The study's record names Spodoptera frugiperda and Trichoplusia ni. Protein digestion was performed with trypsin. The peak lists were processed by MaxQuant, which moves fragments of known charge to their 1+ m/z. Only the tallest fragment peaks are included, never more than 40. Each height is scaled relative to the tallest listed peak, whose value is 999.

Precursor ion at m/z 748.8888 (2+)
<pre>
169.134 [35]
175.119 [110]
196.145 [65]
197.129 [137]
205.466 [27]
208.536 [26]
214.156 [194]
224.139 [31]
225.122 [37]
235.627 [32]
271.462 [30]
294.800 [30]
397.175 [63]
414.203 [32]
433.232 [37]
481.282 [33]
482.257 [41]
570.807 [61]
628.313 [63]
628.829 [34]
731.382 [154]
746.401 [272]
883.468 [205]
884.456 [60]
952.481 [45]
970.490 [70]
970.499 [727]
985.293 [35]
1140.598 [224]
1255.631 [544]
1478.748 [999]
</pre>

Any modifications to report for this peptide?
Negative.

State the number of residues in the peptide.
Peptide length = 13 residues.

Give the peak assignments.
175.119  y1 +R
746.401  y6
883.468  y7 +H
970.499  y8 +S
1140.598  y10 +GI
570.807  y10++
1255.631  y11 +D
628.313  y11++
414.203  b4
433.232  y7-H2O++
952.481  y8-H2O
224.139  b2-H2O
225.122  b2-NH3
397.175  b4-NH3
214.156  a2

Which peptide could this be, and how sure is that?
{"QIDGISHSEILER": 0.99}

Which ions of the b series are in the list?
b4.

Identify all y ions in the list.
y1, y6, y7, y8, y10 and y11.

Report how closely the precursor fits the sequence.
The m/z should be 748.8888 in theory, so the error is 0.0 ppm.